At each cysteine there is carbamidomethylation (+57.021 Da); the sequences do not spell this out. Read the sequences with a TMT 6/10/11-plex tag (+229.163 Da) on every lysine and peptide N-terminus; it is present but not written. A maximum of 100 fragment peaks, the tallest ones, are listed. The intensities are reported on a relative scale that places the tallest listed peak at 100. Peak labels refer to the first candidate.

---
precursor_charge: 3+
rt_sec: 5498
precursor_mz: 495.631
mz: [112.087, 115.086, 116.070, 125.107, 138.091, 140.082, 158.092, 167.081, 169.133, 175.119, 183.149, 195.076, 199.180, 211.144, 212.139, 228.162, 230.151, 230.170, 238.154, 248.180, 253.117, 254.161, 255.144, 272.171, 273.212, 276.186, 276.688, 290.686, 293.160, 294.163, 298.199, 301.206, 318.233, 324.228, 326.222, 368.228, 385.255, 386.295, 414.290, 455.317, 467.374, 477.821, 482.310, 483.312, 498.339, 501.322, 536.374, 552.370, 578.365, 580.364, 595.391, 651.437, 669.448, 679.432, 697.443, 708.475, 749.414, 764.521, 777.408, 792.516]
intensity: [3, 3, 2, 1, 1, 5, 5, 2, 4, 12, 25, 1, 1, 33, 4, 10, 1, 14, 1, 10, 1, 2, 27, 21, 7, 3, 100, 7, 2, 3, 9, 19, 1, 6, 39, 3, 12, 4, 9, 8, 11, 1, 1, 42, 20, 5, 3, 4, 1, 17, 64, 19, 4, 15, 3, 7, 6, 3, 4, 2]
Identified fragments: 175.119 y1; 272.171 y2; 385.255 y3; 498.339 y4; 595.391 y5; 298.199 y5(2+); 708.475 y6; 301.206 b1; 414.290 b2; 777.408 b5; 158.092 y1-NH3; 254.161 y2-H2O; 255.144 y2-NH3; 368.228 y3-NH3; 578.365 y5-NH3; 483.312 b3-H3PO4; 580.364 b4-H3PO4; 679.432 b5-H3PO4; 792.516 b6-H3PO4; 273.212 a1; 386.295 a2; 749.414 a5; 183.149 internal IP-CO; 211.144 internal IP; 324.228 internal IPL; 112.087 imm. R-NH3; 230.170 tag ion
Candidates: {"ALS(+79.97)PVIPLIPR": "99%"}
PTMs: phosphorylation on S3
Elemental formula: C64[13C]4H119N15[15N]O18P
Intensity explained: 59%
Bond coverage: 8 of 10
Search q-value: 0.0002
Order taken from the database: S3-V5

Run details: The sample material stems from Homo sapiens. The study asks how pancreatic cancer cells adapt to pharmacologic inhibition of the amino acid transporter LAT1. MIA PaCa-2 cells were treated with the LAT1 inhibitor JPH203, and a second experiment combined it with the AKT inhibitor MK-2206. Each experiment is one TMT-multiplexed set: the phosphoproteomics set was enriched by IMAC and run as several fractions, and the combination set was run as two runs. The protease used was trypsin. Mass spectrometer used: Q Exactive.